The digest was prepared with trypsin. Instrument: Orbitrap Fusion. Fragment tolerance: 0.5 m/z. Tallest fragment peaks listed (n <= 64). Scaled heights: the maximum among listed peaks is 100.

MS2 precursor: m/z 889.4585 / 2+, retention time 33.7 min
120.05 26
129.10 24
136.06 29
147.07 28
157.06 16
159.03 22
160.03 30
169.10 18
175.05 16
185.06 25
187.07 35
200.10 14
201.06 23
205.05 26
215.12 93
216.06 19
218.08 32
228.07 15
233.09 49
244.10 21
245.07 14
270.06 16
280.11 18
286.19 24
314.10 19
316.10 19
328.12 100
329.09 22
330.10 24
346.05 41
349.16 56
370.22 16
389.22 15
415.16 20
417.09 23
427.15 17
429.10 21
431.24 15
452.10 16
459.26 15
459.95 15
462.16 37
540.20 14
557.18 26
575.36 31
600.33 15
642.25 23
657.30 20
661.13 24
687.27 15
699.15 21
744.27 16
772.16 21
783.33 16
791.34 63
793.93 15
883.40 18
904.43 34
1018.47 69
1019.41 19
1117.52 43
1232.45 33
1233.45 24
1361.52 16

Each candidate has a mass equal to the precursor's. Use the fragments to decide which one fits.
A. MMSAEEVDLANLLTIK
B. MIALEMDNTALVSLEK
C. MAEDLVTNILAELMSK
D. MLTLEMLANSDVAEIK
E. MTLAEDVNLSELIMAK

MTLAEDVNLSELIMAK, labeled E.

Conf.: 0.99
Assignments: {"y1-H2O": 129.10, "y1": 147.07, "y2-H2O": 200.10, "y2-NH3": 201.06, "a2": 205.05, "y2": 218.08, "b2": 233.09, "b3-H2O": 328.12, "b3": 346.05, "y3": 349.16, "a4": 389.22, "b4": 417.09, "y4": 462.16, "y5-H2O": 557.18, "y5": 575.36, "b6": 661.13, "y6-NH3": 687.27, "y7": 791.34, "y8": 904.43, "y9": 1018.47, "y9 M+1": 1019.41, "y10": 1117.52, "y11": 1232.45, "y11 M+1": 1233.45, "y12": 1361.52}